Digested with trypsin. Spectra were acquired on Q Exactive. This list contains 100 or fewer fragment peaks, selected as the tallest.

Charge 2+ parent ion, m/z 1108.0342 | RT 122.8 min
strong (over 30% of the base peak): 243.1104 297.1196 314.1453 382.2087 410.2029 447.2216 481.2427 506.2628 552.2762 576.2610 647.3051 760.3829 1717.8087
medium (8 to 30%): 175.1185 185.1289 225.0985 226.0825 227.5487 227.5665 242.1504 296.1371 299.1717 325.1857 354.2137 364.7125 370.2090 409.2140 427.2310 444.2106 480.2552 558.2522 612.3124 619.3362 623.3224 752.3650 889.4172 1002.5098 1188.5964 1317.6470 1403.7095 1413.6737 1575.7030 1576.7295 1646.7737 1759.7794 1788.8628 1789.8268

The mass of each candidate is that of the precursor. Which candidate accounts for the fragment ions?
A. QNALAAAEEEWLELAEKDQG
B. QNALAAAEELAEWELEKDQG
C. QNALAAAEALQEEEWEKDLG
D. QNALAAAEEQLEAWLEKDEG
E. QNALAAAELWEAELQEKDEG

Answer: A (QNALAAAEEEWLELAEKDQG). Matched b and y ions per candidate: 15 for A, 10 for B, 7 for C, 8 for D and 7 for E.

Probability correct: 99%
Labelled peaks: [(447.2216, "y4"), (576.2610, "y5 +E"), (647.3051, "y6 +A"), (760.3829, "y7 +L"), (889.4172, "y8 +E"), (1002.5098, "y9 +L"), (1188.5964, "y10 +W"), (1317.6470, "y11 +E"), (1575.7030, "y13 +EE"), (1646.7737, "y14 +A"), (1717.8087, "y15 +A"), (1788.8628, "y16 +A"), (243.1104, "b2 +QN"), (314.1453, "b3 +A"), (427.2310, "b4 +L"), (558.2522, "y5-H2O"), (225.0985, "b2-H2O"), (226.0825, "b2-NH3"), (296.1371, "b3-H2O"), (297.1196, "b3-NH3"), (409.2140, "b4-H2O"), (410.2029, "b4-NH3"), (480.2552, "b5-H2O"), (481.2427, "b5-NH3"), (552.2762, "b6-NH3"), (623.3224, "b7-NH3"), (752.3650, "b8-NH3"), (185.1289, "AL internal"), (299.1717, "NAL internal"), (370.2090, "NALA internal"), (444.2106, "AEKD internal")]